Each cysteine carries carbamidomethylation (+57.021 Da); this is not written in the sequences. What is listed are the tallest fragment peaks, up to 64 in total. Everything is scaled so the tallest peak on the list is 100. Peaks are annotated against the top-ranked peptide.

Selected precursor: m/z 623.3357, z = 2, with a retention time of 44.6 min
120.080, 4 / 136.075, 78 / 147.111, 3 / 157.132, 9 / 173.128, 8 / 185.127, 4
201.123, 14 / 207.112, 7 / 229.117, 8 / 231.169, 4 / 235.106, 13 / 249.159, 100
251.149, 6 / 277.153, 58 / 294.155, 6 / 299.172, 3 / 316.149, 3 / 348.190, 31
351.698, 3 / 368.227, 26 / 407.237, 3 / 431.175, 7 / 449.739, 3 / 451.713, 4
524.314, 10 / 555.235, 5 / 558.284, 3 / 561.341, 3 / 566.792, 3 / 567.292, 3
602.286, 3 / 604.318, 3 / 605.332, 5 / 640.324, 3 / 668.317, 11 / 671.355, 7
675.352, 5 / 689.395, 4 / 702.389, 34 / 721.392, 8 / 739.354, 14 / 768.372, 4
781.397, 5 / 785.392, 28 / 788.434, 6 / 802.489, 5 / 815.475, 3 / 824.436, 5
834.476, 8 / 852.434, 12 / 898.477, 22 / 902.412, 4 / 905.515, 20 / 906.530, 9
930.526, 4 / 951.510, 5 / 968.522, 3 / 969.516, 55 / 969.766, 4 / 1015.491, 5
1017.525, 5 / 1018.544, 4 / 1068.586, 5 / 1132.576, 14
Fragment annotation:
231.169,y2+
368.227,y3+
524.314,y5+
671.355,y6+
785.392,y7+
898.477,y8+
449.739,y8++
969.516,y9+
1132.576,y10+
566.792,y10++
277.153,b2+
348.190,b3+
1015.491,b9+
721.392,y7-CH4SO+
768.372,y7-NH3+
834.476,y8-CH4SO+
905.515,y9-CH4SO+
558.284,b5-NH3+
249.159,a2+
157.132,int(AL-CO)
185.127,int(AL)
207.112,int(YA-CO)
235.106,int(YA)
251.149,int(HI)
294.155,int(GVH)
299.172,int(ALN)
407.237,int(GVHI)
136.075,immonium Y
567.292,y10++ isotope
Peptide: IYALNM(ox)GVHIV (prob. 0.99)
Molecular formula: C57H92N14O15S; Precursor error: -1.5 ppm; Matched intensity: 71%; Backbone bonds with an ion: 8 of 10; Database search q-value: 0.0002; Protein's organism: Caenorhabditis elegans

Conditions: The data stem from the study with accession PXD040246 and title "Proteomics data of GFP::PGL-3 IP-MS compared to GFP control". Sample species: Caenorhabditis elegans. Experimental condition: material: embryos; treatment: heat stress (26 °C); extract: GFP-Trap immunoprecipitation. Digestion of the proteins employed trypsin. Spectra were recorded on Orbitrap Exploris 480 using HCD fragmentation.